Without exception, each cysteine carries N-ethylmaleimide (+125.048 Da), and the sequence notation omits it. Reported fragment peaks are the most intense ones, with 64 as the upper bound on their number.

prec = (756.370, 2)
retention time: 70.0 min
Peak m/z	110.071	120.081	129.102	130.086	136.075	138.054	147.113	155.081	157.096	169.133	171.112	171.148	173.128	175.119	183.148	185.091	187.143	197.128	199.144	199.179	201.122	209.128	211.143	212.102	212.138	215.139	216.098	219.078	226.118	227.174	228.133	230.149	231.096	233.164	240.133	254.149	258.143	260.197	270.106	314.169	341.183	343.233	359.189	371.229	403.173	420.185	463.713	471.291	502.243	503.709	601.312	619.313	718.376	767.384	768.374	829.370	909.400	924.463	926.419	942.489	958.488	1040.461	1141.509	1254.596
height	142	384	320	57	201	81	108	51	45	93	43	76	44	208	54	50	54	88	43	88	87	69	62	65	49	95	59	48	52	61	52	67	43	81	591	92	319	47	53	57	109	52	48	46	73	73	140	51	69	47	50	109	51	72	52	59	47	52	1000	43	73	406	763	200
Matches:
- GSIITNPCVVCR, 99%
Modified residues: only the fixed ones
Elemental formula: C64H106N18O20S2
Cleavages seen: 9 of 11
Fragment matches:
ion	m/z
internal VV-CO	171.148
internal SI-CO	173.128
y1	175.119
internal IT-CO	187.143
internal IT-H2O	197.128
internal VV	199.144
internal II-CO	199.179
internal SI	201.122
internal NP	212.102
internal IT	215.139
internal TN	216.098
internal II	227.174
a3	230.149
b3-H2O	240.133
b3	258.143
a4	343.233
b4	371.229
y2	403.173
y6²⁺	463.713
y3	502.243
y4	601.312
y5	829.370
y6-NH3	909.400
y6	926.419
y7	1040.461
y8	1141.509
y9	1254.596

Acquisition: In terms of species, the sample is from Rattus norvegicus. Recorded for this sample: material: cardiac mitochondria; treatment: ex vivo ischemia-reperfusion; medium: hyperglycemic Krebs-Henseleit buffer. Proteolysis: trypsin. For these measurements the instrument was Q Exactive HF.